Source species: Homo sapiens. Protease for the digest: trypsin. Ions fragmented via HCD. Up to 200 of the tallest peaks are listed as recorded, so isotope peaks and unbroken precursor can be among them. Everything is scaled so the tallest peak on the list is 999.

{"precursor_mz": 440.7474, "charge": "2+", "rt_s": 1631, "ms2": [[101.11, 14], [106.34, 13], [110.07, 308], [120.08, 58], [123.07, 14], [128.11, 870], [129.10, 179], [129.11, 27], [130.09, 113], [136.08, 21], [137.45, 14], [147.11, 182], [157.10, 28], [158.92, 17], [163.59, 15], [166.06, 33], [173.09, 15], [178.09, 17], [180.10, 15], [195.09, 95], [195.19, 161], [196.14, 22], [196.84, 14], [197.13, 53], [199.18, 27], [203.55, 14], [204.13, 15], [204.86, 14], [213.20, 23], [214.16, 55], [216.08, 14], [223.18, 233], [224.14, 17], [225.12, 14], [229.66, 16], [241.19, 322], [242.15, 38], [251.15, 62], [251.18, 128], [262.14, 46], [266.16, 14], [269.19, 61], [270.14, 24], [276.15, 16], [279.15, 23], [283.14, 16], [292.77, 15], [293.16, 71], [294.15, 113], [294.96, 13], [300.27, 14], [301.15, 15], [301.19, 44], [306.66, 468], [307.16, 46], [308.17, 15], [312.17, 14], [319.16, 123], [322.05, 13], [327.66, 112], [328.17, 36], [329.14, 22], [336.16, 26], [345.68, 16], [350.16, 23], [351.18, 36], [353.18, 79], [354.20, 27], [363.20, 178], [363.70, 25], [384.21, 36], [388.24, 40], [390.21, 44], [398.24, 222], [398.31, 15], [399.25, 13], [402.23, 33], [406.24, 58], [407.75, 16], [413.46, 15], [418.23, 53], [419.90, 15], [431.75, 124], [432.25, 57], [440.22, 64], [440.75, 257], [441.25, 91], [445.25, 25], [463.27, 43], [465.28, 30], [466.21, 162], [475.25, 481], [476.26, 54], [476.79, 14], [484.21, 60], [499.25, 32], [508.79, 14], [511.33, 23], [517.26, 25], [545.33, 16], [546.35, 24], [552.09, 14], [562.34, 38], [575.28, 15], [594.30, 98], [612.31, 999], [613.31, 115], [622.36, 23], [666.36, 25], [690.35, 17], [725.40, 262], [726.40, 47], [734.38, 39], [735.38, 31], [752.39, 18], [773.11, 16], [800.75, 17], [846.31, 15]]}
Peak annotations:
* 101.11 = K immonium
* 110.07 = H immonium
* 128.11 = a1
* 129.10 = y1-H2O
* 129.11 = a1 M+1
* 130.09 = y1-NH3
* 147.11 = y1
* 157.10 = internal GV
* 195.09 = internal HG
* 241.19 = a2
* 251.15 = internal LH
* 251.18 = b2-H2O
* 262.14 = y2
* 269.19 = b2
* 301.15 = y3-H2O
* 306.66 = y6(2+)
* 307.16 = y6(2+) M+1
* 308.17 = internal LHG
* 319.16 = y3
* 329.14 = internal GVGD
* 351.18 = internal HGVG
* 354.20 = y7-H2O(2+)
* 363.20 = y7(2+)
* 363.70 = y7(2+) M+1
* 388.24 = b3-H2O
* 406.24 = b3
* 418.23 = y4
* 431.75 = precursor-H2O(2+)
* 432.25 = precursor-H2O(2+) M+1
* 440.75 = precursor(2+)
* 441.25 = precursor(2+) M+1
* 445.25 = b4-H2O
* 463.27 = b4
* 475.25 = y5
* 476.26 = y5 M+1
* 594.30 = y6-H2O
* 612.31 = y6
* 613.31 = y6 M+1
* 725.40 = y7
* 726.40 = y7 M+1
* 734.38 = b7
* 735.38 = b7 M+1
Possible peptides:
1) (+42.01)-LLHGVGDK (almost certain, 99%)
Monoisotopic mass: 879.4814 Da; Matched intensity: 70%; Backbone bonds with an ion: 7 of 7; Protein match: Thyroglobulin (TG, P01266); Location: 171-178; Observed mass: 879.480 Da